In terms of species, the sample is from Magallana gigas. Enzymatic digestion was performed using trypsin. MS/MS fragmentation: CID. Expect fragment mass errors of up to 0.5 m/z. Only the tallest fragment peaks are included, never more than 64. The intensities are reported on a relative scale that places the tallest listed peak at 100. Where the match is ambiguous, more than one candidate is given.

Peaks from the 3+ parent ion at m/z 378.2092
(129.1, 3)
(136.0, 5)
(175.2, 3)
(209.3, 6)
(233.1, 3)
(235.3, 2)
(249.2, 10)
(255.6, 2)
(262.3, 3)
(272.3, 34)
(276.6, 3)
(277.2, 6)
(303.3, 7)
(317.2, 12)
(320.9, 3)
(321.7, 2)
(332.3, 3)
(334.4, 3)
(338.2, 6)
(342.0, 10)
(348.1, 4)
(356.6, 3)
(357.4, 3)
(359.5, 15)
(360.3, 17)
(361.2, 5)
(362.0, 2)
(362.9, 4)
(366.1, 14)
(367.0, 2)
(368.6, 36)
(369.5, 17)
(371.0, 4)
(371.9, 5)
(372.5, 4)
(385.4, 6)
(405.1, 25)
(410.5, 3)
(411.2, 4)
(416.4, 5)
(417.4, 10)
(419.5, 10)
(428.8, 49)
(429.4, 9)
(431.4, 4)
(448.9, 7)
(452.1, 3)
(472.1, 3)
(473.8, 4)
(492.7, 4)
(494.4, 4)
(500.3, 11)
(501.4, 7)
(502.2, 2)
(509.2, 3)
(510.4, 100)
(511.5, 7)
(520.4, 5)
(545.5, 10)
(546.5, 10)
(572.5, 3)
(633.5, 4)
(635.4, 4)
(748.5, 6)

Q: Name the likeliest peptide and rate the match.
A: LYRAEDIPR
Estimated probability: 99%

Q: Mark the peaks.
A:
y(1)	175.2
y(2)	272.3
y(3)	385.4
y(4)	500.3
y(7)++	428.8
y(8)++	510.4
b(2)	277.2
b(5)	633.5
b(5)++	317.2
b(6)	748.5
y(6)-H2O++	342.0
a(2)	249.2
b(6)-H2O++ or b(6)-NH3++	366.1

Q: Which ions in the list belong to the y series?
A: y1, y2, y3, y4, y7 and y8.

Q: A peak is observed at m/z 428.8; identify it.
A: The peak at m/z 428.8 is assigned to y(7)++, which represents the last 7 residues (RAEDIPR), charge 2+.